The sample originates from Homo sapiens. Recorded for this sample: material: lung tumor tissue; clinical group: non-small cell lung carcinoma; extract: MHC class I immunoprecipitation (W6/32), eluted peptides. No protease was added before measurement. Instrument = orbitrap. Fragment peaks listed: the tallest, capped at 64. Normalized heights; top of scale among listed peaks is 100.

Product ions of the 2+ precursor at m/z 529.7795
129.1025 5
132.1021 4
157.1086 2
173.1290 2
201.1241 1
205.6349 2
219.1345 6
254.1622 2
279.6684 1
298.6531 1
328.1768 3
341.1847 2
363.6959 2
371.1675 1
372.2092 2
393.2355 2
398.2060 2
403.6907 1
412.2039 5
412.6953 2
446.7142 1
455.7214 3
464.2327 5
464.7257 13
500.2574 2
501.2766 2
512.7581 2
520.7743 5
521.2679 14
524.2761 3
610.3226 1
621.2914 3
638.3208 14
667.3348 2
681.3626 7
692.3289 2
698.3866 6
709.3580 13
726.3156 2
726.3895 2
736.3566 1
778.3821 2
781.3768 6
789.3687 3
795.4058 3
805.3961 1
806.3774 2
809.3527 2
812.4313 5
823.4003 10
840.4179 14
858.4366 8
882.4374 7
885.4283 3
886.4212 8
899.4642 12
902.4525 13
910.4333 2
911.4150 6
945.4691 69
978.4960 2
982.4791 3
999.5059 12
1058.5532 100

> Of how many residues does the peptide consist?
A total of 9 residues.

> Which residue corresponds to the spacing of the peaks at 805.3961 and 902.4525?
For a gap of 97.0564, the match is proline (P), with residue mass 97.0528.

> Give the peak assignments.
132.1021	y1
201.1241	y2-H2O
219.1345	y2
254.1622	b2
328.1768	b5++
363.6959	b6++
393.2355	b3-NH3
412.2039	b7-NH3++
455.7214	b8-NH3++
464.2327	b8++
520.7743	prec-H2O++
521.2679	prec-NH3++
524.2761	b4-NH3
638.3208	b5-NH3
698.3866	a6
709.3580	b6-NH3
726.3895	b6
805.3961	y7
823.4003	b7-NH3
885.4283	y8-NH3
902.4525	y8
910.4333	b8-NH3
1058.5532	prec

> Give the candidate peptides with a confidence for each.
RPRMNANSL
Certainty: very high, 99%

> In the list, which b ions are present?
b2, b5, b6 and b8.

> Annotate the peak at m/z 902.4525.
The ion y8 accounts for m/z 902.4525: the last 8 residues (PRMNANSL), charge 1+.